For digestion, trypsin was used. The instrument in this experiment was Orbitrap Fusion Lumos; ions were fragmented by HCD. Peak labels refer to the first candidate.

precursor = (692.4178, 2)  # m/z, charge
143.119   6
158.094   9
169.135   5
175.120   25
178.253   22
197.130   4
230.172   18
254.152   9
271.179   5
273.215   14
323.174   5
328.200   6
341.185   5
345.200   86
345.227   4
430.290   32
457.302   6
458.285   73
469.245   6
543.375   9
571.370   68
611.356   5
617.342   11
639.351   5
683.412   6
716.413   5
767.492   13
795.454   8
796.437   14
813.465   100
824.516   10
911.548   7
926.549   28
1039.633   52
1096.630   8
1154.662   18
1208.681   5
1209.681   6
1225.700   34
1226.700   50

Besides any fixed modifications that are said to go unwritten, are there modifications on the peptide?
Yes, it has a TMT 6/10/11-plex tag on the N-terminus.

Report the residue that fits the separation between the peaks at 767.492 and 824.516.
Delta = 57.024; match: glycine (G) (residue mass 57.021).

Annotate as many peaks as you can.
y1-NH3: 158.094
int PV-CO: 169.135
y1: 175.120
int PV: 197.130
cleaved tag: 230.172
int PVG: 254.152
y2-NH3: 271.179
y3-NH3: 328.200
int PVGS: 341.185
b1: 345.200
y3: 345.227
a2: 430.290
b2: 458.285
int PVGSQ: 469.245
a3: 543.375
b3: 571.370
y6: 617.342
precursor-H2O^2: 683.412
y7: 716.413
b5: 767.492
y8-H2O: 795.454
y8-NH3: 796.437
y8: 813.465
b6: 824.516
b7: 911.548
y9: 926.549
y10: 1039.633
b9: 1096.630

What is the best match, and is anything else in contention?
[TMT6plex]-DIIPVGSQGIR 99%

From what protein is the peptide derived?
PurM-like N-terminal domain-containing protein (Dhaf_3890, B8FSB8), residues 175 to 185.

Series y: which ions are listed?
y1, y3, y6, y7, y8, y9 and y10.